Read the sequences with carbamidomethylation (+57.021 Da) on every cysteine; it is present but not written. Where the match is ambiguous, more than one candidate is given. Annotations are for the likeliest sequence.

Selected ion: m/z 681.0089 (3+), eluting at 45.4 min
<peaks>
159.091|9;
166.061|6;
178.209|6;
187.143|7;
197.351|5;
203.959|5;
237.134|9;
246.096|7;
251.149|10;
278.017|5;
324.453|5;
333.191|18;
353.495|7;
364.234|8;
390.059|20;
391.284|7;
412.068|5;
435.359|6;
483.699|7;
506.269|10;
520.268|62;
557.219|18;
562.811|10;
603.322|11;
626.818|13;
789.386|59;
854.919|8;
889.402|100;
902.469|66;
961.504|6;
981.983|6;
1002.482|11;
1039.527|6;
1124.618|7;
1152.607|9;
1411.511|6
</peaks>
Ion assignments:
- y2+ +WK, 333.191
- y7+, 889.402
- y8+ +I, 1002.482
- y10++ +IH, 626.818
- b5+, 603.322
- b7+ +AD, 789.386
- b8+ +I, 902.469
- b9+ +H, 1039.527
- b9++, 520.268
- b10+ +I, 1152.607
- b15++, 854.919
- a10+, 1124.618
- int. IH, 251.149
- int. IHI, 364.234
- int. PTQDD, 557.219
- immonium W, 159.091
Possible sequences:
* RLFADADIHIPTQDDWK	0.90
Chemical formula: C92H137N25O28
Share of listed intensity explained: 74%
Bond coverage: 6 of 16
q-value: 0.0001
Source protein: Ribonucleoside-diphosphate reductase subunit alpha 1 (nrdE1, P0CG99)
Species: Mycolicibacterium smegmatis
Observed mass: 2040.005 Da
Residues whose order the peaks leave open: R1-D5, A6-D7, P11-D15, W16-K17

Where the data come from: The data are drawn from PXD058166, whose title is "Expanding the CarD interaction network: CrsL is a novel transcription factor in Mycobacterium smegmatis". This one is from Mycolicibacterium smegmatis. Sample conditions: material: cells; genotype: ApeB-FLAG; treatment: anhydrotetracycline induction; dose: 10 ng/mL anhydrotetracycline; time: stationary phase (24 h); medium: Middlebrook 7H9 with 0.2% glycerol and 0.05% Tween 80; extract: anti-FLAG immunoprecipitation eluate. Proteins were proteolysed with trypsin. Peptides were fragmented with HCD and the spectra were recorded on Orbitrap Fusion Lumos.